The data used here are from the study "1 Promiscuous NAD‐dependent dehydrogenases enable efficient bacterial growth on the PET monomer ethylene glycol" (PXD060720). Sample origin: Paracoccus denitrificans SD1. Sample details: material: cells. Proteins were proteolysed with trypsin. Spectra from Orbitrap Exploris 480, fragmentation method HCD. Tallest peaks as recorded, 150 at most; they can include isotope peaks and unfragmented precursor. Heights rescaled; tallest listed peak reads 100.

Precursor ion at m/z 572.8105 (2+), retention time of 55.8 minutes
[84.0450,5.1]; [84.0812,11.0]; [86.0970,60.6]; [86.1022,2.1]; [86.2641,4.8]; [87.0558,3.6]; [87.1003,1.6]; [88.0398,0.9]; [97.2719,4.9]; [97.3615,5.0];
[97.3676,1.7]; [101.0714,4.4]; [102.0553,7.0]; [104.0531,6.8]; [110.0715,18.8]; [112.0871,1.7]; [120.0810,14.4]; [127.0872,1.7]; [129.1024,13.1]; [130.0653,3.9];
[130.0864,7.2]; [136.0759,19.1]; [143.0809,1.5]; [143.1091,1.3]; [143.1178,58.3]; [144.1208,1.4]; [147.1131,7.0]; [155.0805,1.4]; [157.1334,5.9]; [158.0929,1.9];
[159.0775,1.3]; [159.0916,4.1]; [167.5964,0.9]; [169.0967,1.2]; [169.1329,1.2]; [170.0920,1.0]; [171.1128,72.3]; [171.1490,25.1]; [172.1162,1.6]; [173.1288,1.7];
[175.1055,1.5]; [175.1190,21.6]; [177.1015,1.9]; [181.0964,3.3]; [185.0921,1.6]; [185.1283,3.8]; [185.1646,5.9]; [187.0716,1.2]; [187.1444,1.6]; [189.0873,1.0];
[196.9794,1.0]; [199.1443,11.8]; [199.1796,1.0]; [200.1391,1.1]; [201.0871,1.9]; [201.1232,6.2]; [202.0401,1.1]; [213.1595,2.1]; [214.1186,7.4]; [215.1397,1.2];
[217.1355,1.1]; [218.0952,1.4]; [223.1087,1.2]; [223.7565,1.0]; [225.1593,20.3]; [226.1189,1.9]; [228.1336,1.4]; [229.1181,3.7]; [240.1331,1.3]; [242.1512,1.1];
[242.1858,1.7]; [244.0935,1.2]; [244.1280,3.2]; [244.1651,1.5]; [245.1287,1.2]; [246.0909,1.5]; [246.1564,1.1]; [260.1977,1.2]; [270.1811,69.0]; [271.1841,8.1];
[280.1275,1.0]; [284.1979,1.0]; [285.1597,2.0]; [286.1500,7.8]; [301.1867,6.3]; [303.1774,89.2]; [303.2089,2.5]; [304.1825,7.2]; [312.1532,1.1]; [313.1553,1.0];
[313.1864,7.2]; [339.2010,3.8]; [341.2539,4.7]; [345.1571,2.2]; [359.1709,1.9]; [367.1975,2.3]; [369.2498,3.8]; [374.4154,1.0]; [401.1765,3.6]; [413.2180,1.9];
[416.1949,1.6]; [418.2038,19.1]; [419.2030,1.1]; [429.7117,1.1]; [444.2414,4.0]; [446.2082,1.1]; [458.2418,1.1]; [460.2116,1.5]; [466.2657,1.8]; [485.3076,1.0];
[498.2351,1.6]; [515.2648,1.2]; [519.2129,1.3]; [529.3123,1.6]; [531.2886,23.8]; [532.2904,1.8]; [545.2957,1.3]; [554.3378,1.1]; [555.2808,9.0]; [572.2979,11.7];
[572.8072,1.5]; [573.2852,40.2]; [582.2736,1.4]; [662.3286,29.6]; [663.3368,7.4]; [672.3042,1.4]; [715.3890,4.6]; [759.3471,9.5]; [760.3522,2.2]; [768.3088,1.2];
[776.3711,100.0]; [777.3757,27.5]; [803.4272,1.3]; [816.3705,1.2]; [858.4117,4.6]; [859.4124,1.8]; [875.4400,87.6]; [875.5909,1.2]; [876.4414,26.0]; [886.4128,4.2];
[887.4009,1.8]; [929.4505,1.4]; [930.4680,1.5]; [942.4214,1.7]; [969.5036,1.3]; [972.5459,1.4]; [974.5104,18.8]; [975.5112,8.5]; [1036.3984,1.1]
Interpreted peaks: immonium Q-NH3 = 84.0450, immonium L/I = 86.0970, immonium N = 87.0558, immonium D = 88.0398, immonium Q = 101.0714, immonium M = 104.0531, immonium R-NH3 = 112.0871, a2 = 143.1178, a2 M+1 = 144.1208, y1-NH3 = 158.0929, b2 = 171.1128, internal VV-CO = 171.1490, b2 M+1 = 172.1162, y1 = 175.1190, internal LV-CO = 185.1646, internal VV = 199.1443, internal ID-CO = 201.1232, internal LV = 213.1595, internal VN = 214.1186, internal NM-CO = 218.0952, internal ID = 229.1181, a3 = 242.1858, internal DQ = 244.0935, internal NM = 246.0909, b3 = 270.1811, b3 M+1 = 271.1841, y2-NH3 = 286.1500, y2 = 303.1774, y2 M+1 = 304.1825, internal VVN = 313.1864, a4 = 341.2539, internal VNM = 345.1571, b4 = 369.2498, y3-NH3 = 401.1765, y3 = 418.2038, y3 M+1 = 419.2030, y7-NH3^2+ = 429.7117, internal VNMI = 458.2418, b5-NH3 = 466.2657, y4 = 531.2886, y4 M+1 = 532.2904, p^2+ = 572.8072, y5 = 662.3286, y5 M+1 = 663.3368, y6-NH3 = 759.3471, y6-NH3 M+1 = 760.3522, y6 = 776.3711, y6 M+1 = 777.3757, y7-NH3 = 858.4117, y7-NH3 M+1 = 859.4124, y7 = 875.4400, y7 M+1 = 876.4414, y8 = 974.5104, y8 M+1 = 975.5112
Top hit: GLVVNMIDQR [99%]
PTMs: none | Molecular formula: C48H85N15O15S | Calculated monoisotopic mass: 1143.6070 Da | Share of listed intensity explained: 73% | Cleavages seen: 8 of 9 | Species: Paracoccus denitrificans | Precursor neutral mass: 1143.606 Da | Order not shown by the fragments: G1-L2